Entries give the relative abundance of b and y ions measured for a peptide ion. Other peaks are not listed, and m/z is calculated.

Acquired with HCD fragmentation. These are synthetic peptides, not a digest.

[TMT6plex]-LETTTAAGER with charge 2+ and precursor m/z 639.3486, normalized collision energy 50
175.119:100 [y1]
472.297:54 [b2]
343.254:46 [b1]
573.345:23 [b3]
674.392:18 [b4]
775.440:12 [b5]
432.220:11 [y4]
503.257:9 [y5]
806.400:8 [y8]
361.183:6 [y3]
604.305:6 [y6]
846.477:6 [b6]
304.162:5 [y2]
705.353:5 [y7]

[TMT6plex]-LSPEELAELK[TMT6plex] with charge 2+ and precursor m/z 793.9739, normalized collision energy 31
430.286:100 [b2]
1157.661:90 [y8]
343.254:75 [b1]
1244.694:74 [y9]
489.360:42 [y2]
785.424:41 [b5]
376.276:40 [y1]
1098.588:39 [b8]
689.440:30 [y4]
802.524:28 [y5]
898.508:21 [b6]
656.382:20 [b4]
931.566:20 [y6]
618.402:18 [y3]
1211.672:18 [b9]
969.545:16 [b7]
579.334:6 [y8^2]
622.850:5 [y9^2]
1060.609:5 [y7]

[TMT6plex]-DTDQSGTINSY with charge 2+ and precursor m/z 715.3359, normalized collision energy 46
561.272:100 [b3]
689.330:36 [b4]
833.384:26 [b6]
345.197:21 [b1]
776.362:19 [b5]
182.081:17 [y1]
446.245:13 [b2]
934.432:7 [b7]
269.113:6 [y2]

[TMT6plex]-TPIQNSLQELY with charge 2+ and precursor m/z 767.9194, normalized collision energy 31
983.572:100 [b7]
870.488:80 [b6]
669.413:54 [b4]
541.355:44 [b3]
1240.673:44 [b9]
783.456:35 [b5]
1111.631:32 [b8]
331.218:20 [b1]
182.081:19 [y1]
295.165:16 [y2]

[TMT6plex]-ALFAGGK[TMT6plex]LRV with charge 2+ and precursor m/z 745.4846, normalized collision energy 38
301.207:100 [b1]
414.291:64 [b2]
561.360:37 [b3]
1189.762:37 [y9]
1076.678:36 [y8]
465.308:35 [y7^2]
929.609:35 [y7]
686.945:25 [b9^2]
858.572:25 [y6]
632.397:21 [b4]
689.418:16 [b5]
608.895:9 [b8^2]
552.352:6 [b7^2]
595.385:5 [y9^2]
1216.782:5 [b8]
387.271:3 [y3]
538.843:3 [y8^2]

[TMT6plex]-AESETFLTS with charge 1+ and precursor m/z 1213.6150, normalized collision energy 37
646.325:100 [b4]
747.372:98 [b5]
894.441:61 [b6]
430.250:58 [b2]
517.282:36 [b3]
301.207:33 [b1]
1007.525:23 [b7]
1108.572:5 [b8]
207.098:2 [y2]

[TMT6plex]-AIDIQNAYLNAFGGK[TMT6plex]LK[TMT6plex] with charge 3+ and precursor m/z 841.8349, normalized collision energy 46
529.318:100 [b3]
301.207:30 [b1]
642.402:25 [b4]
770.461:20 [b5]
376.276:15 [y1]
414.291:15 [b2]
884.504:11 [b6]
955.541:8 [b7]
489.360:7 [y2]
960.661:4 [y5]
1107.729:3 [y6]
1118.604:3 [b8]
480.834:2 [y5^2]
554.368:2 [y6^2]
903.639:2 [y4]
452.323:1 [y4^2]
589.887:1 [y7^2]
1178.766:1 [y7]
1292.809:1 [y8]

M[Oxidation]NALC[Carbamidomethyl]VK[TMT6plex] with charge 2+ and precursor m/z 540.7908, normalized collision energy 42
376.276:100 [y1]
262.086:98 [b2]
635.375:94 [y3]
333.123:78 [b3]
475.344:59 [y2]
748.459:45 [y4]
819.496:16 [y5]
933.539:2 [y6]